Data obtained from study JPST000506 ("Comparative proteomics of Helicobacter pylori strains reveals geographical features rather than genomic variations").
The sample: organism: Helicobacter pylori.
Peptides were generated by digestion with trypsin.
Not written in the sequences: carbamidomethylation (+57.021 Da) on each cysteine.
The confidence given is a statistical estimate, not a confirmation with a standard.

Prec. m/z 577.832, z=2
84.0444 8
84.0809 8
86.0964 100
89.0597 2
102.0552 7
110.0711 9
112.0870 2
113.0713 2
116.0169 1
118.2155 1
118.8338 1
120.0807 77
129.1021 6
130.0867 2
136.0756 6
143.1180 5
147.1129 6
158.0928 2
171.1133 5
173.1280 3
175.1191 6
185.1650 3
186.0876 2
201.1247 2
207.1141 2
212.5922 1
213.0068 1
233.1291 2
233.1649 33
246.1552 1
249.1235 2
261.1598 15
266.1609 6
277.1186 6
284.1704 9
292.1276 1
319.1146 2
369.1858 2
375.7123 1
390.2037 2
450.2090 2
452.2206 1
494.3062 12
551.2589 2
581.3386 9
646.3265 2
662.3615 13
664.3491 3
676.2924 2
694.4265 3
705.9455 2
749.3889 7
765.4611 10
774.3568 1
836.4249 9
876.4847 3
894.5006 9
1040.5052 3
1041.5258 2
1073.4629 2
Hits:
1) LFEALSPLHK | 0.99
Modified residues: none; Elemental formula: C55H87N13O14; Matched intensity: 77%; Backbone bonds with an ion: 7 of 9
Annotated peaks:
* 147.1129 = y1
* 284.1704 = y2
* 494.3062 = y4
* 581.3386 = y5
* 694.4265 = y6
* 765.4611 = y7
* 894.5006 = y8
* 261.1598 = b2
* 390.2037 = b3
* 129.1021 = y1-H2O
* 130.0867 = y1-NH3
* 266.1609 = y2-H2O
* 876.4847 = y8-H2O
* 233.1649 = a2
* 173.1280 = internal-LS-CO
* 201.1247 = internal-LS
* 249.1235 = internal-FE-CO
* 277.1186 = internal-FE
* 84.0444 = Imm-E-H2O
* 84.0809 = Imm-K-NH3
* 86.0964 = Imm-L/I
* 102.0552 = Imm-E
* 110.0711 = Imm-H
* 120.0807 = Imm-F